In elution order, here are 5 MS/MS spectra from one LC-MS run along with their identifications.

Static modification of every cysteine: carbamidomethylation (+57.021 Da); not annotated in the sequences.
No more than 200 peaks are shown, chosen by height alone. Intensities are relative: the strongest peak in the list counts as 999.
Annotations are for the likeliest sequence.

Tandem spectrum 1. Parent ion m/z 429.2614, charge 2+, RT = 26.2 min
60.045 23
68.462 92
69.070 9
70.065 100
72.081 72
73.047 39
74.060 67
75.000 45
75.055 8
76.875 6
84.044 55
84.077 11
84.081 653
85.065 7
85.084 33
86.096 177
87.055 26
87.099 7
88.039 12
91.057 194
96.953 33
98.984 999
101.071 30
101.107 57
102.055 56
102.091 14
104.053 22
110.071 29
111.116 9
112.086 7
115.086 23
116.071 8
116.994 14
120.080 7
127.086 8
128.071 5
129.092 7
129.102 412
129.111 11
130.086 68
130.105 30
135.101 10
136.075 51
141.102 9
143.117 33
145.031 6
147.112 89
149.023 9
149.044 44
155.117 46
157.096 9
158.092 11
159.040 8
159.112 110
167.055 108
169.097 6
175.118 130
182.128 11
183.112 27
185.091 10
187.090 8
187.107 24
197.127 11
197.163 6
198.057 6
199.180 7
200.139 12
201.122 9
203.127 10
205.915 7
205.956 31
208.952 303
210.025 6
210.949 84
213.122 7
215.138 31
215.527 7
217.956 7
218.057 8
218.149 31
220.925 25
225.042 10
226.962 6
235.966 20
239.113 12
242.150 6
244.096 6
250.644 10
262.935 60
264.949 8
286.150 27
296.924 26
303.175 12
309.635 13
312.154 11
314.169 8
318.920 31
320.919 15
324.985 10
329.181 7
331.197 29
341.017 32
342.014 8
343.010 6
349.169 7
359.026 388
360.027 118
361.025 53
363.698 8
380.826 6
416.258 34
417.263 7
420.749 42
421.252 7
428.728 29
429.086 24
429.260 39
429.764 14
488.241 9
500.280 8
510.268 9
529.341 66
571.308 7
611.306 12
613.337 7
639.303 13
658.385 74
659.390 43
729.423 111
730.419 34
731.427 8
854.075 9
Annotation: 175.118 = y1; 303.175 = y2; 416.258 = y3; 529.341 = y4; 658.385 = y5; 729.423 = y6; 200.139 = b2; 329.181 = b3; 158.092 = y1-NH3; 286.150 = y2-NH3; 182.128 = b2-H2O; 183.112 = b2-NH3; 312.154 = b3-NH3; 213.122 = b4-NH3++; 101.107 = a1; 420.749 = prec-NH3++; 429.260 = prec++; 84.044 = immonium E-H2O; 84.081 = immonium K-NH3; 86.096 = immonium L/I; 101.071 = immonium Q; 102.055 = immonium E; 112.086 = immonium R-NH3; 129.111 = immonium R; 85.084 = immonium K-NH3 isotope; 87.099 = immonium L/I isotope; 417.263 = y3 isotope; 421.252 = prec-NH3++ isotope; 429.764 = prec++ isotope; 659.390 = y5 isotope; 730.419 = y6 isotope; 731.427 = y6 2nd isotope
Peptide call: KAELLQR, 90%

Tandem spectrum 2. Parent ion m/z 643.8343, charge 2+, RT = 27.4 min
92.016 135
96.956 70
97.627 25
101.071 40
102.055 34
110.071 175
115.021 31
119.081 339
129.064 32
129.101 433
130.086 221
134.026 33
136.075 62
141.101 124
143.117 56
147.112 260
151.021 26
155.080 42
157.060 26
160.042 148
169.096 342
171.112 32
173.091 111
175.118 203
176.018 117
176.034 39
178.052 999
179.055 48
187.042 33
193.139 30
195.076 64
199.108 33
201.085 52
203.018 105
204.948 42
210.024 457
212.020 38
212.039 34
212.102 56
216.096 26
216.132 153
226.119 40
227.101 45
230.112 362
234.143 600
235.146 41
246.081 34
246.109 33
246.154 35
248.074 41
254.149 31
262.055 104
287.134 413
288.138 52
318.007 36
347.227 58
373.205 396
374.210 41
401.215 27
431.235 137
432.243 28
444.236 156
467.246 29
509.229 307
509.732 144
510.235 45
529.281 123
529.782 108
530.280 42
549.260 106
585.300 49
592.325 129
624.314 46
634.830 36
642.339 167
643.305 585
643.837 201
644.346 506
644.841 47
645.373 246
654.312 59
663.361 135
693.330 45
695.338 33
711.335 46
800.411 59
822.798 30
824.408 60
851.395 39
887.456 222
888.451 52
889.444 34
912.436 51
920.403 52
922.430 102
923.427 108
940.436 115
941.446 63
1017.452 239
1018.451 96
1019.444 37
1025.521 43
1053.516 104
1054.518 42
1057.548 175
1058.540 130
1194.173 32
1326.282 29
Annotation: 147.112 = y1; 234.143 = y2; 347.227 = y3; 592.325 = y6; 663.361 = y7; 800.411 = y8; 887.456 = y9; 444.236 = y9++; 1057.548 = y11; 529.281 = y11++; 230.112 = b2; 287.134 = b3; 624.314 = b6; 695.338 = b7; 940.436 = b10; 1053.516 = b11; 129.101 = y1-H2O; 130.086 = y1-NH3; 216.132 = y2-H2O; 212.102 = b2-H2O; 851.395 = b9-H2O; 922.430 = b10-H2O; 923.427 = b10-NH3; 634.830 = prec-H2O++; 643.837 = prec++; 246.109 = int(ASS); 101.071 = immonium Q; 110.071 = immonium H; 235.146 = y2 isotope; 288.138 = b3 isotope; 529.782 = y11++ isotope; 530.280 = y11++ 2nd isotope; 941.446 = b10 isotope; 1054.518 = b11 isotope
Peptide call: TQGLSHASSAISK, 99%

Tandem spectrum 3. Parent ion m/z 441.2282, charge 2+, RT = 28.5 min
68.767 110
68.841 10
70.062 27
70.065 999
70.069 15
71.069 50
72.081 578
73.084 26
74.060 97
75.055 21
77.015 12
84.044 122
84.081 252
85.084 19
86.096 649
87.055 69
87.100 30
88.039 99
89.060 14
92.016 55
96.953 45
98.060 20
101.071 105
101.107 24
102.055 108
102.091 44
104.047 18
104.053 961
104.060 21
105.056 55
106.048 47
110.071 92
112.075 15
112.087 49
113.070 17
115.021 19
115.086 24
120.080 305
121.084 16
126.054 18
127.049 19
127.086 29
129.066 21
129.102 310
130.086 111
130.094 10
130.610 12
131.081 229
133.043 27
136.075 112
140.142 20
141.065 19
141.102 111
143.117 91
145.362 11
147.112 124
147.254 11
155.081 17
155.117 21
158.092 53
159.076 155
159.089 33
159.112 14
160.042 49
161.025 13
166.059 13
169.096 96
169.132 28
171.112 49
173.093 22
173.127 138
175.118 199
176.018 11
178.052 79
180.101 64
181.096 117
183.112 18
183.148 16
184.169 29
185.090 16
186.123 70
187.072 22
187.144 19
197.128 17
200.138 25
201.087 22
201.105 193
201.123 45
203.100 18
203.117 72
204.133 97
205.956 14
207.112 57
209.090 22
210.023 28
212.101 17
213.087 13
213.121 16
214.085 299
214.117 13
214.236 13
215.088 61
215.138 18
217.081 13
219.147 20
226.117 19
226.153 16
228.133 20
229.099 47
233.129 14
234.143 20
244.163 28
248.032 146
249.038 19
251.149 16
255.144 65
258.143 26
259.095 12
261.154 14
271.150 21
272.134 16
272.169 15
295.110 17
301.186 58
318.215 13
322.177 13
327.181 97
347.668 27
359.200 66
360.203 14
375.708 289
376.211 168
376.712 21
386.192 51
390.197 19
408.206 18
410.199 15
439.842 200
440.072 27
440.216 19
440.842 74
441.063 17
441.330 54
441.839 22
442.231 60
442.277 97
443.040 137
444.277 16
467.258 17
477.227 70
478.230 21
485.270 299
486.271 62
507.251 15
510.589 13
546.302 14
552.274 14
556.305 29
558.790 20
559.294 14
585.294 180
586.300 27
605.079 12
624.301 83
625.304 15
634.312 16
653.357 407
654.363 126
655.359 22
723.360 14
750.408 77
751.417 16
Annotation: 147.112 = y1; 244.163 = y2; 301.186 = y3; 485.270 = y5; 556.305 = y6; 653.357 = y7; 327.181 = y7++; 750.408 = y8; 375.708 = y8++; 229.099 = b2; 129.102 = y1-H2O; 130.086 = y1-NH3; 226.153 = y2-H2O; 467.258 = y5-H2O; 201.105 = a2; 410.199 = int(PAPSG); 507.251 = int(PPAPSG); 70.065 = immonium P; 84.081 = immonium K-NH3; 101.107 = immonium K; 104.053 = immonium M; 71.069 = immonium P isotope; 85.084 = immonium K-NH3 isotope; 105.056 = immonium M isotope; 376.211 = y8++ isotope; 376.712 = y8++ 2nd isotope; 486.271 = y5 isotope; 654.363 = y7 isotope; 751.417 = y8 isotope
Peptide call: MPPAPSGPK, 99%

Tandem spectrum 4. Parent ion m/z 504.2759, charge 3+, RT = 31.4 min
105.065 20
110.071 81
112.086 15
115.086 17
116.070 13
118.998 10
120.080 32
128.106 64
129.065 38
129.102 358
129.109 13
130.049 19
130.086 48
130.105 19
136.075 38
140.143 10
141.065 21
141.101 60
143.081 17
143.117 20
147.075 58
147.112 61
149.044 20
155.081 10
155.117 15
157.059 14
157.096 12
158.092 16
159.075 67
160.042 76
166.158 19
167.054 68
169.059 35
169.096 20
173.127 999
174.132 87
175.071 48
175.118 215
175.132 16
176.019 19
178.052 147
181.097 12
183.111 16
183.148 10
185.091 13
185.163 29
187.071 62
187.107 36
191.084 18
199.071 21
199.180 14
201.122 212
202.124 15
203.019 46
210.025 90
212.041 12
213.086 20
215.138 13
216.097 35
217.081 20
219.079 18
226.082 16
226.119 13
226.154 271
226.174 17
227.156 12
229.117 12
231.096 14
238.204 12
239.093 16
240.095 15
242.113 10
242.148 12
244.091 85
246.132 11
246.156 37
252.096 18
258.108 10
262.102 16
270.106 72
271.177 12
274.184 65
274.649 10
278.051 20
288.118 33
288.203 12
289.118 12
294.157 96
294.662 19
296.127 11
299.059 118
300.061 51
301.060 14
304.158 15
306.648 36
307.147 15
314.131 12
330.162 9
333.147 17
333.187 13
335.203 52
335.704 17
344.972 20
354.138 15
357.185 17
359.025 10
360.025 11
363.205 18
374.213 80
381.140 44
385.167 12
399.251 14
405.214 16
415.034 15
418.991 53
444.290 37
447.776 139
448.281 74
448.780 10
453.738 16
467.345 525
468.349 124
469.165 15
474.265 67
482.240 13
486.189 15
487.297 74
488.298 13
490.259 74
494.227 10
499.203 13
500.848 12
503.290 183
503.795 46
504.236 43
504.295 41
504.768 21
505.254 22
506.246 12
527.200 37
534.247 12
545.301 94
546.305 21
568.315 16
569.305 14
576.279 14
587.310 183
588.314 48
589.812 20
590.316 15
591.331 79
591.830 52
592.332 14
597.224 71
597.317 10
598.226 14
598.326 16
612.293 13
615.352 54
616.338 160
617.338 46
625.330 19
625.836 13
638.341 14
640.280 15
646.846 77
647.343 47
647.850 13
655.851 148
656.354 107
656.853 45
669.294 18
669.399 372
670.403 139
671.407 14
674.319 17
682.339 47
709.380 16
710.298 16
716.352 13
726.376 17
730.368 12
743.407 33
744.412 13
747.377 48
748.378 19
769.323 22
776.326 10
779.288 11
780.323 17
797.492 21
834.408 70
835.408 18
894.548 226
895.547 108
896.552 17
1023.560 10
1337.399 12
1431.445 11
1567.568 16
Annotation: 175.118 = y1; 288.203 = y2; 444.290 = y4; 669.399 = y6; 335.203 = y6++; 797.492 = y7; 399.251 = y7++; 894.548 = y8; 447.776 = y8++; 591.331 = y11++; 655.851 = y12++; 201.122 = b2; 330.162 = b3; 158.092 = y1-NH3; 271.177 = y2-NH3; 646.846 = y12-H2O++; 183.111 = b2-H2O; 173.127 = a2; 270.106 = int(EGT-H2O); 288.118 = int(EGT); 385.167 = int(GTEP); 112.086 = immonium R-NH3; 174.132 = a2 isotope; 202.124 = b2 isotope; 289.118 = int(EGT) isotope; 335.704 = y6++ isotope; 448.281 = y8++ isotope; 448.780 = y8++ 2nd isotope; 591.830 = y11++ isotope; 592.332 = y11++ 2nd isotope; 647.343 = y12-H2O++ isotope; 647.850 = y12-H2O++ 2nd isotope; 656.354 = y12++ isotope; 656.853 = y12++ 2nd isotope; 670.403 = y6 isotope; 671.407 = y6 2nd isotope; 895.547 = y8 isotope; 896.552 = y8 2nd isotope
Peptide call: TVEGTEPKPQGVIR, 99%
Further peaks fit a co-eluting peptide: SSSMAAGLER [z=2] - 175.071 = b2; 262.102 = b3; 304.158 = y2; 474.265 = y4; 545.301 = y5; 616.338 = y6; 747.377 = y7; 834.408 = y8

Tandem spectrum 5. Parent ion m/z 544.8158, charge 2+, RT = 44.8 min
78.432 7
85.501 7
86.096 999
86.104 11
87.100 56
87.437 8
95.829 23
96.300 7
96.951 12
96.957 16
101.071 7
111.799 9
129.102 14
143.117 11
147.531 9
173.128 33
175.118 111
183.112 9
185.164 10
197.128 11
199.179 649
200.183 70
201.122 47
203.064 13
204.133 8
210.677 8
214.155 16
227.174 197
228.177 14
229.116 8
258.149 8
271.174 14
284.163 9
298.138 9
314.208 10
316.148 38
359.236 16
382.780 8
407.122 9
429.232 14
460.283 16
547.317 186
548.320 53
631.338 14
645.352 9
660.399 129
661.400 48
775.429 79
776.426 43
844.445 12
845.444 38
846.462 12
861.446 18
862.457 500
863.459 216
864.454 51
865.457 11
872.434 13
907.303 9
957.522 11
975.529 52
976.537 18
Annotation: 175.118 = y1; 359.236 = y3; 460.283 = y4; 547.317 = y5; 660.399 = y6; 775.429 = y7; 862.457 = y8; 975.529 = y9; 227.174 = b2; 314.208 = b3; 429.232 = b4; 271.174 = y2-NH3; 844.445 = y8-H2O; 957.522 = y9-H2O; 199.179 = a2; 173.128 = int(LS-CO); 183.112 = int(LS-H2O); 201.122 = int(LS); 203.064 = int(SD); 229.116 = int(DI); 298.138 = int(LSD-H2O); 316.148 = int(LSD); 86.096 = immonium L/I; 87.100 = immonium L/I isotope; 200.183 = a2 isotope; 228.177 = b2 isotope; 548.320 = y5 isotope; 661.400 = y6 isotope; 776.426 = y7 isotope; 863.459 = y8 isotope; 976.537 = y9 isotope
Peptide call: LLSDISTALR, 99%

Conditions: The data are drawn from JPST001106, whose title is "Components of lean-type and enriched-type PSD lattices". Sample details: organism: Rattus norvegicus. The protein sample was treated with trypsin for digestion. Acquisition: HCD on Q Exactive.